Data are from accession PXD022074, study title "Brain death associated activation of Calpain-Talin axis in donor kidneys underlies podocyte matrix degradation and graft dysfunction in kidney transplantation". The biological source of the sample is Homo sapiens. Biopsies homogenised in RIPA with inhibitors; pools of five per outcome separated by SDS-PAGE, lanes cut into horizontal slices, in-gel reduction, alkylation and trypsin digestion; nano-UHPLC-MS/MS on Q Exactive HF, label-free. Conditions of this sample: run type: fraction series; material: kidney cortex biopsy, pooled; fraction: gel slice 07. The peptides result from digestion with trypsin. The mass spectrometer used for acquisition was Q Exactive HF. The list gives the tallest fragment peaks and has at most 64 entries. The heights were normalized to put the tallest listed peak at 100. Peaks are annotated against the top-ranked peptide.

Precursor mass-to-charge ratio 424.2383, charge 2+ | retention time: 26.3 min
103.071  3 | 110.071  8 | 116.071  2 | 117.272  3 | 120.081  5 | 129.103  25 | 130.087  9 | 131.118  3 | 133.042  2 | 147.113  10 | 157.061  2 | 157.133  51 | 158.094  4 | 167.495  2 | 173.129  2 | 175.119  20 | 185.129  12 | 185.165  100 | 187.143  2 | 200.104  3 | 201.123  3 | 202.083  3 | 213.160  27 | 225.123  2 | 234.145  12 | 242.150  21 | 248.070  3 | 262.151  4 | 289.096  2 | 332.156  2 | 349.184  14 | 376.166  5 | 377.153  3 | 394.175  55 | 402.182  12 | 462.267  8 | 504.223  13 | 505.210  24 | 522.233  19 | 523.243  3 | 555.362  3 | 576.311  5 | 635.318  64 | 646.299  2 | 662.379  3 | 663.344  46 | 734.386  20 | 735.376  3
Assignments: 147.11 is y1, 234.15 is y2, 394.18 is y3, 522.23 is y4, 635.32 is y5, 734.39 is y6, 213.16 is b2, 129.10 is y1-H2O, 130.09 is y1-NH3, 376.17 is y3-H2O, 504.22 is y4-H2O, 505.21 is y4-NH3, 185.17 is a2, 242.15 is internal-IQ, 248.07 is internal-C[Carbamidomethyl]S, 289.10 is internal-QC[Carbamidomethyl], 402.18 is internal-IQC[Carbamidomethyl], 133.04 is immonium C(cam)
Sequence: IVIQC[Carbamidomethyl]SK
How sure: 99%
Mods: carbamidomethylation on C5; Molecular formula: C36H66N10O11S; Precursor error: -1.5 ppm; Share of listed intensity explained: 65%; Cleavages seen: 6 of 6; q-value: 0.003; From protein: VPS35 endosomal protein-sorting factor-like (VPS35L, Q7Z3J2); Location: 210-216; Observed mass: 846.462 Da; Order not fixed by the main ion series: none